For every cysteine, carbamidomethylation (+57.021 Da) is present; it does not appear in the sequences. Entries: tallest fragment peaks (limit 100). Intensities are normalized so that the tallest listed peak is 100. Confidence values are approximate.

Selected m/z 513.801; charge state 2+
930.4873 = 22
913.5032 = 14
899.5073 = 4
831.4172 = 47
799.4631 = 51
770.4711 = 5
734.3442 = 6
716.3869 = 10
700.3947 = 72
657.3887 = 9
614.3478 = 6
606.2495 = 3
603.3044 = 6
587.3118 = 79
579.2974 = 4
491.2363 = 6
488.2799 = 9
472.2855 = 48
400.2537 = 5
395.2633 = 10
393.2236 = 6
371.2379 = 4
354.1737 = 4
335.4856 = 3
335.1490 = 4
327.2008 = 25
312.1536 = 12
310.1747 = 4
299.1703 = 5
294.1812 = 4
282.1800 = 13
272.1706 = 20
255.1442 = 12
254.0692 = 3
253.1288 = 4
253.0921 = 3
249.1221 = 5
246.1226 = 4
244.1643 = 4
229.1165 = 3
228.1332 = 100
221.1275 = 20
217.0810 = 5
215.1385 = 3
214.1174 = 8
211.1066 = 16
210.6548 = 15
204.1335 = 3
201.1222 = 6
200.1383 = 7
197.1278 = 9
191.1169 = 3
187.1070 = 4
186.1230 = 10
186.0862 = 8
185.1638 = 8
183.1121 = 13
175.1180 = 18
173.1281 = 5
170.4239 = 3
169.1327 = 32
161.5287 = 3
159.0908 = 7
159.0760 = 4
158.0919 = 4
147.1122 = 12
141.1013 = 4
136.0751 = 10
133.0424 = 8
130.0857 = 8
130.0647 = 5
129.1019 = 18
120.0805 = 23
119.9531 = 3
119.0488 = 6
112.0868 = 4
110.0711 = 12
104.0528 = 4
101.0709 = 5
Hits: {"LNVIDTVPR": 0.99}
PTMs: none; Chemical formula: C45H79N13O14; Theoretical neutral mass: 1025.5869 Da; Bonds covered: 8 of 8; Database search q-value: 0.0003; From protein: Dynamin-related protein DNM1-like (LOC116298052, A0A6P8I472); Residues the ladder does not order: none
Peaks accounted for:
b2: 228.13
y5: 587.31
y6: 700.39
y7: 799.46
y4: 472.29
int(VP-CO): 169.13
b3: 327.20
y2: 272.17
y1: 175.12
b2-NH3: 211.11
y8: 913.50
int(TV-H2O): 183.11
y2-NH3: 255.14
int(NV-CO): 186.12
int(VP): 197.13
int(NV): 214.12
a2: 200.14
int(TV): 201.12
int(DT): 217.08
int(TV-CO): 173.13
imm. R-NH3: 112.09
b3-NH3: 310.17
y1-NH3: 158.09
y3: 371.24
int(ID): 229.12

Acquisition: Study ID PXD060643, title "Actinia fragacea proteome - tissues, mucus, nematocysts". The origin of the sample is Actinia fragacea. Protein digestion was performed with trypsin. Spectra were acquired on Q Exactive HF.